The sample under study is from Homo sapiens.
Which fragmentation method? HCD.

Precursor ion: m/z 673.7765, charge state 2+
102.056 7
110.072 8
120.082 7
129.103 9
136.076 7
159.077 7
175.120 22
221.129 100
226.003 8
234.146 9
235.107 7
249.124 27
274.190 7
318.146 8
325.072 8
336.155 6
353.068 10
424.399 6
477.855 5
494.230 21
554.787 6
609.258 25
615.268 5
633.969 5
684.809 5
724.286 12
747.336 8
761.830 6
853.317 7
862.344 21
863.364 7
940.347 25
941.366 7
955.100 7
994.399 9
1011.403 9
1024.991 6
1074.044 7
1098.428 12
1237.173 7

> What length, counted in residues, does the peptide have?
Length: 12 residues.

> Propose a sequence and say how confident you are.
#1 TFSASEDN[+0.9840]MESK (prob. 0.99)

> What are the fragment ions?
221.129 a(2), 249.124 b(2), 609.258 y(5), 940.347 y(8), 494.230 b(5), 724.286 y(6), 1098.428 y(10), 234.146 y(2), 129.103 y(1)-H2O, 1011.403 y(9), 318.146 b(3)-H2O, 235.107 int FS, 120.082 F immonium, 853.317 b(8), 102.056 E immonium, 159.077 int SA, 336.155 b(3)

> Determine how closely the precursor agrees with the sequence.
Referenced to the computed m/z of 673.7745, the error is +3.0 ppm.

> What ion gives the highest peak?
That peak, m/z 221.129, is a(2): the first 2 residues (TF), charge 1+, minus CO.